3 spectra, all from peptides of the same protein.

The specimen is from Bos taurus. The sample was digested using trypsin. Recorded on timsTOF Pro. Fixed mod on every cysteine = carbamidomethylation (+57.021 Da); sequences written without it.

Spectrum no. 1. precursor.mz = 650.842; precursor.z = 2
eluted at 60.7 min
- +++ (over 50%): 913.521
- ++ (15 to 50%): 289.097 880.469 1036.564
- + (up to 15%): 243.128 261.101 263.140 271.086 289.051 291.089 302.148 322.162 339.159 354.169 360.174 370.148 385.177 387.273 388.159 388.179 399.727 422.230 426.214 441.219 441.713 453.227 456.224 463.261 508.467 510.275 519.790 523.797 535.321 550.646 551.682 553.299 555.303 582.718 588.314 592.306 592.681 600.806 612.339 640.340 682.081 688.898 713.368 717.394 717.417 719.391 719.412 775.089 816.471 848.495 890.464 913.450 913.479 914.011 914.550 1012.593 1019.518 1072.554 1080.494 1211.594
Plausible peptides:
  CQVPVVCALVR 0.99
Fragment matches:
- 261.10: a2
- 271.09: b2-H2O
- 289.10: b2
- 360.17: a3
- 370.15: b3-H2O
- 387.27: y3
- 388.16: b3
- 456.22: PVVC internal
- 717.42: y6
- 816.47: y7
- 913.52: y8
- 1012.59: y9

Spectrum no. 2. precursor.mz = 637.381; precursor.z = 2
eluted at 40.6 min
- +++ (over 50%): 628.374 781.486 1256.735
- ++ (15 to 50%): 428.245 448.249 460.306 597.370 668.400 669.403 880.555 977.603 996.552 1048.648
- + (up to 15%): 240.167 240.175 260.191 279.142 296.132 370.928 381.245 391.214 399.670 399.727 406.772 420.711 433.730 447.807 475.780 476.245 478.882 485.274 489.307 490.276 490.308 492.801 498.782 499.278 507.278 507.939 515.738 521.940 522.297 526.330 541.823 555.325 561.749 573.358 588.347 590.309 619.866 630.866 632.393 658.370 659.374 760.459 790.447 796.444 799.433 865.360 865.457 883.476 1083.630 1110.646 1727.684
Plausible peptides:
  QPAPVLAHSLLK 0.99
Fragment matches:
- 260.19: y2
- 279.14: b3-H2O
- 296.13: AHS internal
- 381.25: APVL internal
- 460.31: y4
- 476.25: b5-NH3
- 489.31: y9++
- 498.78: b10-H2O++
- 499.28: b10-NH3++
- 555.33: b11-H2O++
- 573.36: y11++
- 588.35: b6-H2O
- 597.37: y5
- 628.37: prec-H2O++
- 659.37: b7-H2O
- 668.40: y6
- 781.49: y7
- 796.44: b8-H2O
- 880.56: y8
- 883.48: b9-H2O
- 977.60: y9
- 996.55: b10-H2O
- 1048.65: y10
- 1110.65: b11-NH3

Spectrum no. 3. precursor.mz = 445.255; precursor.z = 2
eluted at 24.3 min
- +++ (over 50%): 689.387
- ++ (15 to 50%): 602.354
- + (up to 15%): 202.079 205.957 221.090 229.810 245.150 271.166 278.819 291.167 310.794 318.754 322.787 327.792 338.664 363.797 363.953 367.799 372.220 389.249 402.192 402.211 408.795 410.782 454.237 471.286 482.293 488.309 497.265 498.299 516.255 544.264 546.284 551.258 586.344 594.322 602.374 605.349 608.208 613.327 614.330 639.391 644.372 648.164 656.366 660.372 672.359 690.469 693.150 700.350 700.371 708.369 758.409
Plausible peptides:
  SLSNVITR 0.98
Fragment matches:
- 202.08: SN internal
- 372.22: y3-NH3
- 389.25: y3
- 402.19: b4
- 471.29: y4-NH3
- 488.31: y4
- 586.34: a6
- 602.35: y5
- 614.33: b6
- 672.36: y6-NH3
- 689.39: y6

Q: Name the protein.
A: NACHT, LRR and PYD domains-containing protein 5 (NLRP5, Q647I9).

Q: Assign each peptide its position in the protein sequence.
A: QPAPVLAHSLLK (286-297), CQVPVVCALVR (369-379), SLSNVITR (955-962).

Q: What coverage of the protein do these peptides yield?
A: Sequence coverage is 3% (31 of 1098 residues).